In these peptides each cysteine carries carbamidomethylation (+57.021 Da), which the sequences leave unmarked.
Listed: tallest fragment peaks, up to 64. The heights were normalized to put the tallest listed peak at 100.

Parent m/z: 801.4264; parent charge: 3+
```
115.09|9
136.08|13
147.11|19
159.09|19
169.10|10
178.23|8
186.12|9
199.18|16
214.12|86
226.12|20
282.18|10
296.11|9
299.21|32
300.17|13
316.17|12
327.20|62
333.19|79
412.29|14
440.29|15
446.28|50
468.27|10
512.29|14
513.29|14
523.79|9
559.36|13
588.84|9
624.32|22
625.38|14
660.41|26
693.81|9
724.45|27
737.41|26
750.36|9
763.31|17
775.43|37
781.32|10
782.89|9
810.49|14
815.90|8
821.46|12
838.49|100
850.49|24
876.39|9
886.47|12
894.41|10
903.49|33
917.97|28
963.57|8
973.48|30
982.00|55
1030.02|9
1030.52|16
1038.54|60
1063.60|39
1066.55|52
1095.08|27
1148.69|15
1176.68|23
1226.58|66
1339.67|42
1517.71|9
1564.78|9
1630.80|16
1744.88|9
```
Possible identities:
#1 GGVLIQRNPQLCYQDTILWK	0.99
Modified residues: only the fixed ones | Theoretical neutral mass: 2401.2576 Da | Cleavages seen: 17 of 19 | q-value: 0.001 | Source protein: Receptor tyrosine-protein kinase erbB-2 (ERBB2, P04626) | Location: 151-170
Assigned peaks:
mz,ion
147.11,y1
333.19,y2
446.28,y3
559.36,y4
660.41,y5
775.43,y6
903.49,y7
1066.55,y8
1226.58,y9
1339.67,y10
1564.78,y12
782.89,y12(2+)
917.97,y14(2+)
982.00,y15(2+)
1038.54,y16(2+)
1095.08,y17(2+)
214.12,b3
327.20,b4
440.29,b5
724.45,b7
838.49,b8
468.27,b9(2+)
1063.60,b10
1176.68,b11
588.84,b11(2+)
316.17,y2-NH3
886.47,y7-NH3
973.48,y15-NH3(2+)
1030.02,y16-NH3(2+)
821.46,b8-NH3
523.79,b10-NH3(2+)
186.12,a3
299.21,a4
412.29,a5
810.49,a8
1148.69,a11
226.12,int(PQ)
300.17,int(LW)
512.29,int(IQRN)
136.08,imm. Y
159.09,imm. W
1030.52,y16-NH3(2+) iso1

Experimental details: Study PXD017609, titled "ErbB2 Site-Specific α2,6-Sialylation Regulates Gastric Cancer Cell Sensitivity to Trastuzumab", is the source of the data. Biological source: Homo sapiens. Sample conditions: material: ErbB2 immunoprecipitate, gel band. The peptides come from proteins digested with trypsin. The peptide ions were fragmented by HCD; the mass spectrometer was Orbitrap Fusion.